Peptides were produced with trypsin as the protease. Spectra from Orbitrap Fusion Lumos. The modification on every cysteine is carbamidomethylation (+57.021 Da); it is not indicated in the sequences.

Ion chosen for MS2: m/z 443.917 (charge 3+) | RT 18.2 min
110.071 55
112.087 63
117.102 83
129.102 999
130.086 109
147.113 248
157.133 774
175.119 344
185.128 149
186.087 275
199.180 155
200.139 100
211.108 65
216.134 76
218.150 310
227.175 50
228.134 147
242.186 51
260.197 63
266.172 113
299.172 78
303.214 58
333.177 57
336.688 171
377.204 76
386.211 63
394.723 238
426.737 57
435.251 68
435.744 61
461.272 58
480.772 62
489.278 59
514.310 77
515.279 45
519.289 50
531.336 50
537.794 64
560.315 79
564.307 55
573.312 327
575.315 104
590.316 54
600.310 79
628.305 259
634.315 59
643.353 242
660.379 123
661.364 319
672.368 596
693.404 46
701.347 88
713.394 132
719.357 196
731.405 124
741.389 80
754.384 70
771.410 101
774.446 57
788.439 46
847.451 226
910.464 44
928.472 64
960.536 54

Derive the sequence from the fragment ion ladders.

Precursor at m/z 443.917 and 3+, hence neutral mass 1328.729 Da.

y ladder as read from the C-terminus, with water plus a proton (19.018) as the base:
y1 147.113: +128.095 = K
y2 218.150: +71.037 = A
y3 333.177: +115.027 = D
y4 461.272: +128.095 = K
y5 590.316: +129.044 = E
y6 719.357: +129.041 = E
y7 847.451: +128.094 = K
y8 960.536: +113.085 = L/I
Mass difference, last y ion to MH+: 369.20 = a stretch that the mass alone does not identify

Putting the steps together: [gap 369.20]LKEEKDAK. This is not a full sequence. Leu and Ile weigh the same, so both are written L.

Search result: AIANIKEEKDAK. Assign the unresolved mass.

369.20 Da is AIAN, whose residues add up to 369.201.
Its calculated mass is 1328.730 Da, and the precursor gives 1328.729.

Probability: 99%
Ions assigned: 147.11: y1, 218.15: y2, 333.18: y3, 461.27: y4, 590.32: y5, 719.36: y6, 847.45: y7, 960.54: y8, 480.77: y8^2+, 537.79: y9^2+, 573.31: y10^2+, 185.13: b2, 129.10: y1-H2O, 130.09: y1-NH3, 200.14: y2-H2O, 701.35: y6-H2O, 564.31: y10-H2O^2+, 157.13: a2, 299.17: internal IAN, 515.28: internal KEEK